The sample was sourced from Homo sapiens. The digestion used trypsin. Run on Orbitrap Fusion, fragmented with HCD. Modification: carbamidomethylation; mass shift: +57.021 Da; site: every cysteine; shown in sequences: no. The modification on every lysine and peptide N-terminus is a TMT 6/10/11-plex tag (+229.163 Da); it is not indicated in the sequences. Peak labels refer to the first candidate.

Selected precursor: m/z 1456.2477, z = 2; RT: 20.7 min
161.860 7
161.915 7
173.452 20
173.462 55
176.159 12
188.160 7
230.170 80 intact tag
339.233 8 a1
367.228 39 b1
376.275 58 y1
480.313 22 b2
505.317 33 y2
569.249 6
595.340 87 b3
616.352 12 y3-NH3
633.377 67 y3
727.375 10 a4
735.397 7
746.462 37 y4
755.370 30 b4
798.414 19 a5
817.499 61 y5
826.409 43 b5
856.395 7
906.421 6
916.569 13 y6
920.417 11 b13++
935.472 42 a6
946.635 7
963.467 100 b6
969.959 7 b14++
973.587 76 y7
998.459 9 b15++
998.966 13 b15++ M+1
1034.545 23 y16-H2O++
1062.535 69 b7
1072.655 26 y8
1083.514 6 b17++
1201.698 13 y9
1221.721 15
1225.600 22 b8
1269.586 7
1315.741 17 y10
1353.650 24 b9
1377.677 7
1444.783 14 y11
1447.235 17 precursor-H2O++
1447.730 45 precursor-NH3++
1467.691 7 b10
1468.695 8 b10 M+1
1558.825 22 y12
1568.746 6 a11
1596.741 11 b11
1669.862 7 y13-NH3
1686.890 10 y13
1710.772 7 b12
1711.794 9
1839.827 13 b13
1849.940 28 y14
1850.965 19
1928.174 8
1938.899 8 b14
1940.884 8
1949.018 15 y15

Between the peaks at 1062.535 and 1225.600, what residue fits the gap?
The gap comes to 163.065. The residue that fits is tyrosine (Y), residue mass 163.063.

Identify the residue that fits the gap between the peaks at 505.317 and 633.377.
The separation is 128.060, consistent with glutamine (Q) at residue mass 128.059.

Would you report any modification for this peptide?
No modification to report.

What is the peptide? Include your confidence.
HIDCAHVYQNENEVGVAIQEK (prob. 99%)

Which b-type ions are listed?
b1, b2, b3, b4, b5, b6, b7, b8, b9, b10, b11, b12, b13, b14, b15 and b17.

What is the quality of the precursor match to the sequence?
Calculation gives m/z 1456.2423, hence an error of +3.7 ppm.

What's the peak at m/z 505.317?
m/z 505.317, ion y2, the last 2 residues (EK), charge 1+.